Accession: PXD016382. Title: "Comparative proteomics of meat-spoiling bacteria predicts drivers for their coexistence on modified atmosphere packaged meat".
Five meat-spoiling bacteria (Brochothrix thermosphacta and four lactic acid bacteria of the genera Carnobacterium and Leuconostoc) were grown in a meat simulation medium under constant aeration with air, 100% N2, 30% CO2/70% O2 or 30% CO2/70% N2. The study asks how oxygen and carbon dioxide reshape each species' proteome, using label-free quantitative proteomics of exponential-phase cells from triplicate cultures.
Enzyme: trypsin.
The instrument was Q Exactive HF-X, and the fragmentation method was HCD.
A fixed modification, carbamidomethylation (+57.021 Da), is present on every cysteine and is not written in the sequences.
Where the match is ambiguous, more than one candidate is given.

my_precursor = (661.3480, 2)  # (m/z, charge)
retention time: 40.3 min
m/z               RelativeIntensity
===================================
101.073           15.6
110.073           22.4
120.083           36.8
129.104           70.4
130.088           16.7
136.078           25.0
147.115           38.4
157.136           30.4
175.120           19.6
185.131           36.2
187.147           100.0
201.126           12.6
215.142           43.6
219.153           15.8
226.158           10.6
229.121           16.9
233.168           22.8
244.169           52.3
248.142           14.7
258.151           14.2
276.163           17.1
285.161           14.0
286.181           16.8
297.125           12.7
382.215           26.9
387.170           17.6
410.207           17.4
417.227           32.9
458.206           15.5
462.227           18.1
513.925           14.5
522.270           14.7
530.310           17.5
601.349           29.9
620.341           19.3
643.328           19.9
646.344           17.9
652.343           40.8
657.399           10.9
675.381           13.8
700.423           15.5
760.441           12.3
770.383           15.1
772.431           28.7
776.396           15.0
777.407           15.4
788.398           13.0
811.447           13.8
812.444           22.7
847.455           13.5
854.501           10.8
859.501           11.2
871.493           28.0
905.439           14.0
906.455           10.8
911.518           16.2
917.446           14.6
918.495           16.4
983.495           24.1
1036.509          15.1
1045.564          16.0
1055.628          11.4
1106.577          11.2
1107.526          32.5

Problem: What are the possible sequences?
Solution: QFQAM(ox)VAIGANR
Chance of being right: 0.99

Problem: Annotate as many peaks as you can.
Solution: 652.343: precursor-H2O++ | 120.083: F immonium | 417.227: y4 | 601.349: y6 | 175.120: y1 | 387.170: b3-NH3 | 530.310: y5 | 918.495: y9 | 101.073: a1 | 458.206: b4-NH3 | 700.423: y7 | 248.142: a2 | 847.455: y8

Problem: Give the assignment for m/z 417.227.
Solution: The signal at m/z 417.227 corresponds to y4, namely the last 4 residues (GANR), charge 1+.

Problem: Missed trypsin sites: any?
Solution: No missed cleavages.

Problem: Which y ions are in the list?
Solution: y1, y4, y5, y6, y7, y8 and y9.

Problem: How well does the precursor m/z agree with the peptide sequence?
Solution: The calculated m/z comes out at 661.3377, for an error of +15.6 ppm.